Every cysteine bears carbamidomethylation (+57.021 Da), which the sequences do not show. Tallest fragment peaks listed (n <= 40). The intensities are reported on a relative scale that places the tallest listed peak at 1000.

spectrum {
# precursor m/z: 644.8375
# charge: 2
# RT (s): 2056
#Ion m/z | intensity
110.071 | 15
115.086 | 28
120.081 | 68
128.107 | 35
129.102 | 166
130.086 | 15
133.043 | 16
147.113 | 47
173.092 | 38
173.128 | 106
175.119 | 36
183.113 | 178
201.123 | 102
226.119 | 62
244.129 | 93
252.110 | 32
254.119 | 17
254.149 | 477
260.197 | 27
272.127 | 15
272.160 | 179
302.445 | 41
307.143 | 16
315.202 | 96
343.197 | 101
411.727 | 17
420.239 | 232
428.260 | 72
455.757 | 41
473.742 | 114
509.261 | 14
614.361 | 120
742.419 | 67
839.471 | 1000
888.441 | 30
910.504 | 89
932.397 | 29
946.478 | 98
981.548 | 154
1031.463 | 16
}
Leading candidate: VTAAP[Oxidation]QSVCALR
P(correct): 35%
Neutral mass: 1287.660 Da
Peak assignments: C(cam) immonium at 133.043 | a2 at 173.128 | y1 at 175.119 | b2-H2O at 183.113 | b2 at 201.123 | int TAA-H2O at 226.119 | int TAA at 244.129 | b3-H2O at 254.149 | b3 at 272.160 | a4 at 315.202 | b4 at 343.197 | y8^2 at 473.742 | y9^2 at 509.261 | y8 at 946.478

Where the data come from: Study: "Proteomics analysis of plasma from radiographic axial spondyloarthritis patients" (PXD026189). Species: Homo sapiens. Plasma proteomics of biologic-naive axial spondyloarthritis patients before and during treatment with the TNF inhibitor adalimumab, sampled at baseline, day 3-5, week 2 and week 14. Patients were classified as responders or non-responders by ASAS20 at week 14 to find markers of treatment effect and response. Recorded for this sample: material: depleted plasma; time: baseline; treatment: none (pre-treatment); clinical group: axial spondyloarthritis, responder. The protease here was trypsin. Measured on Q Exactive HF.